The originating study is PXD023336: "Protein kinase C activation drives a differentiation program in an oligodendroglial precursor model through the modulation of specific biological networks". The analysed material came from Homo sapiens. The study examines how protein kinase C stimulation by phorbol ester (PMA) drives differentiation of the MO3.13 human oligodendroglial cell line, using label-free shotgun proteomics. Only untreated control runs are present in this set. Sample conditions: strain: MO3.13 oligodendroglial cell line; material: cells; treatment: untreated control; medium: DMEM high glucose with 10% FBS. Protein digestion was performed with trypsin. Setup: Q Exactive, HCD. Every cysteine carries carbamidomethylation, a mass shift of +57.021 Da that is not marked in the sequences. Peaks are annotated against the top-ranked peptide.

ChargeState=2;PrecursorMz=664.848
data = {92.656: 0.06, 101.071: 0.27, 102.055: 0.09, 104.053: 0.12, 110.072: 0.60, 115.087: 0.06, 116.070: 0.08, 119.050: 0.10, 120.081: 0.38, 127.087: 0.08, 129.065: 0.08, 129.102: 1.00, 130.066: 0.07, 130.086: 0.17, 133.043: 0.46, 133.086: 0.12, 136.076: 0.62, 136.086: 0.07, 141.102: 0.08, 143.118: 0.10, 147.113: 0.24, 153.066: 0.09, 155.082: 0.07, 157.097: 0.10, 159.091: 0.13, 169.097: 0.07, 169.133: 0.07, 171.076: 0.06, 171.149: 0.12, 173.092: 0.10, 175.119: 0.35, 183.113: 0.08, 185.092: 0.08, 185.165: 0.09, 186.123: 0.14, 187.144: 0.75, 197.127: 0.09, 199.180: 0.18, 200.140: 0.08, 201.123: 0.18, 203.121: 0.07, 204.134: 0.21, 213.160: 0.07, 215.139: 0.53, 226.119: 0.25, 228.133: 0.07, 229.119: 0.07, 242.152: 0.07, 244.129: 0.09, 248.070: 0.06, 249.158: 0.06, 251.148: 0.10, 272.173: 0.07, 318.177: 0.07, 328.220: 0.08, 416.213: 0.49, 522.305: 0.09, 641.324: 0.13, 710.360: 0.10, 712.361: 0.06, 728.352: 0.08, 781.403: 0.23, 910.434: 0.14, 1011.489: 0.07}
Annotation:
ion	m/z
y1+	147.113
y2+	204.134
y4+	416.213
y6+	641.324
y7+	728.352
b2+	215.139
b3+	328.220
y1-H2O+	129.102
y1-NH3+	130.086
y2-H2O+	186.123
b2-H2O+	197.127
a2+	187.144
Q immonium	101.071
C(cam) immonium	133.043
Plausible peptides: {"TLLLCSPQPDGK": 0.99}
Cleavages seen: 7 of 11 | Protein: tRNA-splicing endonuclease subunit Sen34 (TSEN34, Q9BSV6) | Stretches of unproven order: T1-L2, L4-C5, P7-Q8, P9-D10